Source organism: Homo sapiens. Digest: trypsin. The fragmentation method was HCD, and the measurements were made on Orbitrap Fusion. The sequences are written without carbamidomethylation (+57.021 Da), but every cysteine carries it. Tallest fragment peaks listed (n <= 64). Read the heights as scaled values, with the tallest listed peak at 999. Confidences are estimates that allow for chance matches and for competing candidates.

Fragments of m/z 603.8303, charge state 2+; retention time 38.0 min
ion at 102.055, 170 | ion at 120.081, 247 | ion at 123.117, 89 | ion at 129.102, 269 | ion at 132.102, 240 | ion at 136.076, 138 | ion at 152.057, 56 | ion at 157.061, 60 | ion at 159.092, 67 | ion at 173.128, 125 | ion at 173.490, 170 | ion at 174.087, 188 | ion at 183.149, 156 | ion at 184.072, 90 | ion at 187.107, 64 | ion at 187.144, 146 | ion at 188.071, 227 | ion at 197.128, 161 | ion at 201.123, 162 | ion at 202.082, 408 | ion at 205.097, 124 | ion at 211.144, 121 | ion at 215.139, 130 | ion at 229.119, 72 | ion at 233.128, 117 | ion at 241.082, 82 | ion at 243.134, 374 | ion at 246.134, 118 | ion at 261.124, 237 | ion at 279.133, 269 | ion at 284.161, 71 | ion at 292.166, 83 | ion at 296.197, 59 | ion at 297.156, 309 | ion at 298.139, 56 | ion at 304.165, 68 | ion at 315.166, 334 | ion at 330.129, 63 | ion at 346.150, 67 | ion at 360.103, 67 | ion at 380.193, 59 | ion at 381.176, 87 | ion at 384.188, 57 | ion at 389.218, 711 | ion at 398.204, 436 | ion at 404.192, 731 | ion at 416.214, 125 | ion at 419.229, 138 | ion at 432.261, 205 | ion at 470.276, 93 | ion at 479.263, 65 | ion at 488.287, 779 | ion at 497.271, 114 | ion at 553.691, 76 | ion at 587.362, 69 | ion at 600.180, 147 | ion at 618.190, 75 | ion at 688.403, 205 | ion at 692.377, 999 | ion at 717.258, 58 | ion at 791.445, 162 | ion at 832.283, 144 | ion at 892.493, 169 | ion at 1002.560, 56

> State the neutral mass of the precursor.
By the relation M = (m/z − 1.00728) × 2, M is 1205.646 Da.

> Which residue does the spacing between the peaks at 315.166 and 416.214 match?
Measured gap 101.048 versus residue mass 101.048: a match to threonine (T).

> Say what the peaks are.
136.076: imm(Y), 159.092: imm(W), 174.087: a2, 184.072: b2-H2O, 202.082: b2, 205.097: y1, 297.156: b3-H2O, 298.139: b3-NH3, 304.165: y2, 315.166: b3, 389.218: int(PYK), 398.204: b4-H2O, 416.214: b4, 432.261: y3, 488.287: int(VPYK), 497.271: b5-H2O, 692.377: y5, 791.445: y6, 892.493: y7, 1002.560: b9

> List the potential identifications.
* NSITVPYKVW [99%]